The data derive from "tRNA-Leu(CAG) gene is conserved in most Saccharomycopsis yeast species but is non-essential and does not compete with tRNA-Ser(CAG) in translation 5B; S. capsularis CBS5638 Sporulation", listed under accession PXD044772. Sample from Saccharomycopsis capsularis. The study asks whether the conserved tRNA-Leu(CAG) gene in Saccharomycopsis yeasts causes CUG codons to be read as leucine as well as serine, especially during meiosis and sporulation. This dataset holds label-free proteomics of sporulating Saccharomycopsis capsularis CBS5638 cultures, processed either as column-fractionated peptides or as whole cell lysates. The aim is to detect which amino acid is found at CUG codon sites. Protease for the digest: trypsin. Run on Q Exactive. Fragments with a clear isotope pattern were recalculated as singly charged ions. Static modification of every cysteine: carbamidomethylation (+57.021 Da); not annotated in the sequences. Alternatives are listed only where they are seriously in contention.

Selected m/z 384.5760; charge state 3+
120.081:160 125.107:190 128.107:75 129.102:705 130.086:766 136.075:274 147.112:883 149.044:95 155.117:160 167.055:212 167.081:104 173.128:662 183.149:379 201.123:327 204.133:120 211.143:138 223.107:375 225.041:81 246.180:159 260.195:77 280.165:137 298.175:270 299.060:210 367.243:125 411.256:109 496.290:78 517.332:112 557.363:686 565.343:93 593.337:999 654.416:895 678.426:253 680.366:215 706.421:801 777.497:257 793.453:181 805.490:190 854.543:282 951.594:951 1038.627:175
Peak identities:
ion	m/z
y1 +K	147.112
y2 +V	246.180
y7	854.543
y8 +P	951.594
y9 +S	1038.627
b2 +LS	201.123
b3 +P	298.175
b4 +L	411.256
b7 +RPE	793.453
y1-H2O	129.102
y1-NH3	130.086
b3-H2O	280.165
a2	173.128
PLR internal	367.243
PLRPE internal	593.337
PLRPEI internal	706.421
Candidate sequences:
#1 LSPLRPEIVK (0.99)
Chemical formula: C53H94N14O14
Calculated mass: 1150.7074 Da
Error: -1.1 ppm
Explained intensity: 58%